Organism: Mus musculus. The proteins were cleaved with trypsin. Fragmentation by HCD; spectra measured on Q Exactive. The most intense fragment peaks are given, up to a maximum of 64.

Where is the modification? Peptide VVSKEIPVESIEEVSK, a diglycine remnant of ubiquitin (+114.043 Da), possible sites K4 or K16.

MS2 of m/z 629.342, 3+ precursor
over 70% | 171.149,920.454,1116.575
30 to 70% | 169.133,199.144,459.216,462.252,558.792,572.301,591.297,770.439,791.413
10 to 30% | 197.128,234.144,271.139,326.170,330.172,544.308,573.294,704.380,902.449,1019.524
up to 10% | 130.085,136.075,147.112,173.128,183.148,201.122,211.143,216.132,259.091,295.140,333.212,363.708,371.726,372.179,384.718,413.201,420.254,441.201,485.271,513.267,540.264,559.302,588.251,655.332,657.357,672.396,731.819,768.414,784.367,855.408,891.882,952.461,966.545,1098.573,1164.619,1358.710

The ion evidence from y7 at 791.413, y8 at 920.454 and y10 at 1116.575 matches a modified K4 and not a modification on K16. Modified at K4: VVSK[GG]EIPVESIEEVSK.

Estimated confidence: almost certain
Marked peaks:
130.085 y1-17
147.112 y1
169.133 int PV-28
171.149 a2
173.128 int SI-28
183.148 int IP-28
197.128 int PV
199.144 b2
201.122 int SI
211.143 int IP
216.132 y2-18
234.144 y2
259.091 int EE
326.170 int PVE
333.212 y3
413.201 int PVES
459.216 int SK[GG]E
462.252 y4
485.271 int K[GG]EI
558.792 y10^2
572.301 int SK[GG]EI
591.297 y5
655.332 int PVESIE
657.357 b5
704.380 y6
770.439 b6
791.413 y7
902.449 y8-18
920.454 y8
1019.524 y9
1098.573 y10-18
1116.575 y10
1164.619 b10-18
1358.710 y12